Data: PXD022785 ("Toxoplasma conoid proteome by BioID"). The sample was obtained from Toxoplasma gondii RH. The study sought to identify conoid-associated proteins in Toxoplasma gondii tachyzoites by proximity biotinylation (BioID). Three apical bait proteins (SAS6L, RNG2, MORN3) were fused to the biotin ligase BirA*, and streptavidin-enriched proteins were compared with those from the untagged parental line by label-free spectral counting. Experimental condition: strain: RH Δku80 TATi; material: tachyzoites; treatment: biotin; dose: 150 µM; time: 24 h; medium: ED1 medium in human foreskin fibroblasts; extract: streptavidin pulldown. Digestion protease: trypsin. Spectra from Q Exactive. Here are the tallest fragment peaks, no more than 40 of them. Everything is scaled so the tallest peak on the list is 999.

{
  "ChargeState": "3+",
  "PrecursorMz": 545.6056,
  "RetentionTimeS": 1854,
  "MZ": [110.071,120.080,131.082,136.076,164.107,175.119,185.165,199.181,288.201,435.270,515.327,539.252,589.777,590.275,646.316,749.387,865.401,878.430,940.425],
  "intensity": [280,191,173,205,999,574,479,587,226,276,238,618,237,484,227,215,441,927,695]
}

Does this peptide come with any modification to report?
None.

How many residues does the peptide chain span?
Peptide length = 14 residues.

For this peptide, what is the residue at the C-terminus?
The residue is arginine (R).

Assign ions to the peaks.
Imm-H	110.071
Imm-F	120.080
y1	175.119
y2	288.201
y3	435.270
y9^2	539.252
y10^2	589.777
y11^2	646.316
y8	940.425

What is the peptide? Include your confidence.
ETLLTHDSDSTFLR
ID confidence: 0.99

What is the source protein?
Uncharacterized protein (TGRH88_076150, A0A7J6K4B4), residues 98 to 111.

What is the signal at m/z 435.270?
m/z 435.270 represents y3, namely the last 3 residues (FLR), charge 1+.

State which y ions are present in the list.
y1, y2, y3, y8, y9, y10 and y11.

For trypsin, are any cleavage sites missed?
The peptide contains none.